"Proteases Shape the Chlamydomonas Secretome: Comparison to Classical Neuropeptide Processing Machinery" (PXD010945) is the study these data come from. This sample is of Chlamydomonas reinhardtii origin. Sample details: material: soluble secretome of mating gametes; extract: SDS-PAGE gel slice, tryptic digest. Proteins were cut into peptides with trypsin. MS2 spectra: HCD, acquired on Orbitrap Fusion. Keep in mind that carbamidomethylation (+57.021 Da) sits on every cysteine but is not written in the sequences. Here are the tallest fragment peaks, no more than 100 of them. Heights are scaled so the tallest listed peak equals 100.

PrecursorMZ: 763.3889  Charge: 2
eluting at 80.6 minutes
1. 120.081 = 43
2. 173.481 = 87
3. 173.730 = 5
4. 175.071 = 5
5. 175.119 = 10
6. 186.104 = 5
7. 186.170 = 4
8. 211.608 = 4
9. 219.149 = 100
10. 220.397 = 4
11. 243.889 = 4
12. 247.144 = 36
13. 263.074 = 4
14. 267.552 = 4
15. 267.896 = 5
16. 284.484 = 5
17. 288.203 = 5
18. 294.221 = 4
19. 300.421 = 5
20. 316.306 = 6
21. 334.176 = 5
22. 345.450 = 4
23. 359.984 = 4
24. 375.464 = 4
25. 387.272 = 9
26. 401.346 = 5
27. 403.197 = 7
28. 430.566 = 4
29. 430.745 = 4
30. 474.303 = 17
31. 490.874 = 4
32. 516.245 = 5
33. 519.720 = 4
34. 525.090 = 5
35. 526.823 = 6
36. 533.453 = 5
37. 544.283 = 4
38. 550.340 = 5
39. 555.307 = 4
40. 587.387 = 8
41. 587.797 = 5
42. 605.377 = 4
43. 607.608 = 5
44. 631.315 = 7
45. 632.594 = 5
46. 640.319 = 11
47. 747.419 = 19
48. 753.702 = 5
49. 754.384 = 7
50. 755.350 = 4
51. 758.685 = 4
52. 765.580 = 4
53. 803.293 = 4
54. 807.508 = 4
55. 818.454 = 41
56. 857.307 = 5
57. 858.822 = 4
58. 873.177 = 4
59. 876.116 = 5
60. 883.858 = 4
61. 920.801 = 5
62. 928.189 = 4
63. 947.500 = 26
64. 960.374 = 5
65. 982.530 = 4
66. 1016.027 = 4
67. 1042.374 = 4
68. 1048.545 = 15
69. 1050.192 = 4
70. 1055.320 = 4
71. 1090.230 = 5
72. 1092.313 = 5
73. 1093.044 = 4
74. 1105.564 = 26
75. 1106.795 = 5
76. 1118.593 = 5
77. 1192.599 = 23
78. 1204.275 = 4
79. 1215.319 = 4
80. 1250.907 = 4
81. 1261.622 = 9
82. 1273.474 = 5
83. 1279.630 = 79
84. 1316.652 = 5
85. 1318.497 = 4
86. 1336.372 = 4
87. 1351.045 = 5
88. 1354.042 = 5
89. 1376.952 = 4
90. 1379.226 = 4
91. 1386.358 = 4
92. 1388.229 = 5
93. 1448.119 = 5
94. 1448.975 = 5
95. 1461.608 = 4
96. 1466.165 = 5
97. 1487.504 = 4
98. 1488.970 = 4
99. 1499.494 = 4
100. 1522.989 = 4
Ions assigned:
m/z 120.081: imm F
m/z 175.071: int(SS)
m/z 175.119: y1
m/z 219.149: a2
m/z 247.144: b2
m/z 288.203: y2
m/z 334.176: b3
m/z 387.272: y3
m/z 403.197: b4-H2O
m/z 474.303: y4
m/z 544.283: y10-H2O(2+)
m/z 587.387: y5
m/z 587.797: y11-H2O(2+)
m/z 631.315: y12-H2O(2+)
m/z 640.319: y12(2+)
m/z 747.419: y6
m/z 754.384: precursor-H2O(2+)
m/z 818.454: y7
m/z 947.500: y8
m/z 1048.545: y9
m/z 1105.564: y10
m/z 1192.599: y11
m/z 1261.622: y12-H2O
m/z 1279.630: y12
Call: FVSSGTEACLSVLR
Assignment confidence: firm, 99%
Mods: only the fixed ones | Chemical formula: C65H108N18O22S | Monoisotopic mass: 1524.7606 Da | Error: +1.7 ppm | Intensity explained: 55% | Protein: Glutamate-1-semialdehyde 2,1-aminomutase, chloroplastic (GSA, Q39566) | Location: 149-162 | Taxon: Chlamydomonas reinhardtii | Residues whose order the peaks leave open: F1-V2